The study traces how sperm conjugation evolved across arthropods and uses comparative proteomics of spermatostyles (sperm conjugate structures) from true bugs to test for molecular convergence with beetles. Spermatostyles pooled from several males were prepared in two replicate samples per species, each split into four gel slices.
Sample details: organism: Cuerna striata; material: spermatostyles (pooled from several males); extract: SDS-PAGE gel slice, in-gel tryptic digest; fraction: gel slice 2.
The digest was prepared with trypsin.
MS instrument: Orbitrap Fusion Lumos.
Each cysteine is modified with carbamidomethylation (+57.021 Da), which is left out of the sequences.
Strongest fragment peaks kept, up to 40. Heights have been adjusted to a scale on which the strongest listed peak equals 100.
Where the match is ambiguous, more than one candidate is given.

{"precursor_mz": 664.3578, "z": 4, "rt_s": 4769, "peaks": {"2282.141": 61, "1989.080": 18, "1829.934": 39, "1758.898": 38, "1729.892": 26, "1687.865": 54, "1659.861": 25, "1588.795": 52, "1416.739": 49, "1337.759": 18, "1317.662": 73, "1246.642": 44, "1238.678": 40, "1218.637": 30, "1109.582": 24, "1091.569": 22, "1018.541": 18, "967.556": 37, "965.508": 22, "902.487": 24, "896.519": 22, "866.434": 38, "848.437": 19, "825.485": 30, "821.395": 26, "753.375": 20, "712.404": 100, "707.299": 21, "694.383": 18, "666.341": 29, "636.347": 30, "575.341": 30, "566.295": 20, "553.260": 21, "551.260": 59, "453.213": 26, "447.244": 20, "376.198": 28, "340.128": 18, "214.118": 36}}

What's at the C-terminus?
Lysine [K].

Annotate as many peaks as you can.
214.118,b2
340.128,internal-HSD
453.213,internal-IHSD
553.260,b5
575.341,y5
666.341,b6
694.383,y6-18
712.404,y6
753.375,b7
825.485,y7
848.437,b8-18
896.519,y8
967.556,y9
1091.569,b11-18
1109.582,b11
1218.637,a12
1238.678,y12
1246.642,b12
1317.662,b13
1337.759,y13
1416.739,b14
1588.795,b16
1659.861,a17
1687.865,b17
1758.898,b18
1829.934,b19
1989.080,y20
2282.141,b23

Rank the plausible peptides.
VNMAHLSIVGSHAVN(deam)GVAAIHSDIIK (0.95)

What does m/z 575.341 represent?
Identity of m/z 575.341: y5 - the last 5 residues (SDIIK), charge 1+.

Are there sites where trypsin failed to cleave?
None.